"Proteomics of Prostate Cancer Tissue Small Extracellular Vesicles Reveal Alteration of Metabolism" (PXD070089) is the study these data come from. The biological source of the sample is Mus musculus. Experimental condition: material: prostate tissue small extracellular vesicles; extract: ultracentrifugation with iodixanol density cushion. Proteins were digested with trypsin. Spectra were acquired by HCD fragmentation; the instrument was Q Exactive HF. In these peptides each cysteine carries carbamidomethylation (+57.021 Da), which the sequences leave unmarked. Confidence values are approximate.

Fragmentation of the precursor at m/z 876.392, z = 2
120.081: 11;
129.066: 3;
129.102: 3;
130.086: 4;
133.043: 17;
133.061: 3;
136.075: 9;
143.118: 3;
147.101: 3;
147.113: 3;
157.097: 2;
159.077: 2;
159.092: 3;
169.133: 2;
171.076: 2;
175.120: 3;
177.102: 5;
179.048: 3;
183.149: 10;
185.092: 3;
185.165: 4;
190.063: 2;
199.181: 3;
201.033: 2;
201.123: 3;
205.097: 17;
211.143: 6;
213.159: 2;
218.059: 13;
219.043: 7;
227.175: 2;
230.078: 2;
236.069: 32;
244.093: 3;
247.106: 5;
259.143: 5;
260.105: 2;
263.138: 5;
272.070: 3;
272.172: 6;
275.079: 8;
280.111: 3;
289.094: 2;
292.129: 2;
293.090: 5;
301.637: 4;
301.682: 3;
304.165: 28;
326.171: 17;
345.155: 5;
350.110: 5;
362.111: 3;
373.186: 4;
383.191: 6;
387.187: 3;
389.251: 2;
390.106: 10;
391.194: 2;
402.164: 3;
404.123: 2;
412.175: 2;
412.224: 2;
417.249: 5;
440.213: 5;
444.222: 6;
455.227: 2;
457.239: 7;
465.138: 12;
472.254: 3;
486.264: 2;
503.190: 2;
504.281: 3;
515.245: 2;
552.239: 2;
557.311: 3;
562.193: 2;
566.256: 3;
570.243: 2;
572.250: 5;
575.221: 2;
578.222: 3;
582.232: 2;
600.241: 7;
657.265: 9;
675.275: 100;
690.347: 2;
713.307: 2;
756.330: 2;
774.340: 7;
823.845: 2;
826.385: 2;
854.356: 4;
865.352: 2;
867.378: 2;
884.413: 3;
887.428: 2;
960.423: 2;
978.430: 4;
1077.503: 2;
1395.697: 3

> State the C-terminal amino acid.
Glycine (G)

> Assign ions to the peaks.
- 236.069: y2
- 293.090: y3
- 350.110: y4
- 465.138: y5
- 578.222: y6
- 675.275: y7
- 774.340: y8
- 205.097: b2
- 304.165: b3
- 417.249: b4
- 504.281: b5
- 690.347: b7
- 978.430: b9
- 1077.503: b10
- 218.059: y2-H2O
- 275.079: y3-H2O
- 657.265: y7-H2O
- 756.330: y8-H2O
- 486.264: b5-H2O
- 557.311: b6-H2O
- 960.423: b9-H2O
- 177.102: a2
- 389.251: a4
- 867.378: p-H2O++
- 159.077: SA internal
- 183.149: PL-CO internal
- 185.165: VL-CO internal
- 201.123: LS internal
- 211.143: PL internal
- 213.159: VL internal
- 230.078: DGG internal
- 244.093: DQ internal
- 260.105: CV internal
- 289.094: QC internal
- 326.171: PLD internal
- 383.191: PLDG internal
- 387.187: LSAD internal
- 390.106: DGGC internal
- 402.164: SADQ internal
- 404.123: DQC internal
- 440.213: PLDGG internal
- 503.190: DQCV internal
- 600.241: PLDGGC internal
- 120.081: immonium F
- 133.043: immonium C(cam)

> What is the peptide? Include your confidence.
GFVLSADQCVPLDGGCG
How sure: 0.99

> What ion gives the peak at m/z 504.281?
Ion b5 is the peak at m/z 504.281: the first 5 residues (GFVLS), charge 1+.

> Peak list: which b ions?
b2, b3, b4, b5, b7, b9 and b10.

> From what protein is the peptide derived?
Mucin-2 (Fcgbp, E9Q9C6), residues 1572 to 1588; number of other genes with the same peptide: 1.